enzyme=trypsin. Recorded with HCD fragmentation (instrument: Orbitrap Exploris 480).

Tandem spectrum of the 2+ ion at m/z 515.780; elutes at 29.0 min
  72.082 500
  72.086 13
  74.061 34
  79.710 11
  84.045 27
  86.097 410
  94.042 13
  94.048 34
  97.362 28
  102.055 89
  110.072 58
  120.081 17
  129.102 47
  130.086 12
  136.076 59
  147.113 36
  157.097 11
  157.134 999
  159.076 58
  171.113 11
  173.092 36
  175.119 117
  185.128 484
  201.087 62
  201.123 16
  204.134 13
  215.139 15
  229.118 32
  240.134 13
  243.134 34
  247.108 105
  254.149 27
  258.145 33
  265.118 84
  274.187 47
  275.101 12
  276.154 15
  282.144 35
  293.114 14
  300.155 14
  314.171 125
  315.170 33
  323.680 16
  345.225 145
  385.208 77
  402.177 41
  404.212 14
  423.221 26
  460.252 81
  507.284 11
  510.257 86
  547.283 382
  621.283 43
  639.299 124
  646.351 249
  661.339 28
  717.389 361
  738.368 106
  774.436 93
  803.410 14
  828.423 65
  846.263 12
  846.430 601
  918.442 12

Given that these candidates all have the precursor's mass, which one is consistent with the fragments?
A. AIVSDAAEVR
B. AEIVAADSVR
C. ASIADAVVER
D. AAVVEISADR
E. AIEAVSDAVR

E fits best.

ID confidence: confident
Interpreted peaks: y1 +R at 175.119; y2 +V at 274.187; y3 +A at 345.225; y4 +D at 460.252; y5 +S at 547.283; y6 +V at 646.351; y6²⁺ at 323.680; y7 +A at 717.389; y8 +E at 846.430; b2 +AI at 185.128; b3 +E at 314.171; b4 +A at 385.208; y6-NH3²⁺ at 315.170; y8-H2O at 828.423; a2 at 157.134; int AV at 171.113; int EA-CO at 173.092; int EA at 201.087; int IE-CO at 215.139; int AVS-H2O at 240.134; int IE at 243.134; int AVS at 258.145; int EAV-H2O at 282.144; int EAV at 300.155; immonium V at 72.082; immonium E-H2O at 84.045; immonium L/I at 86.097; immonium E at 102.055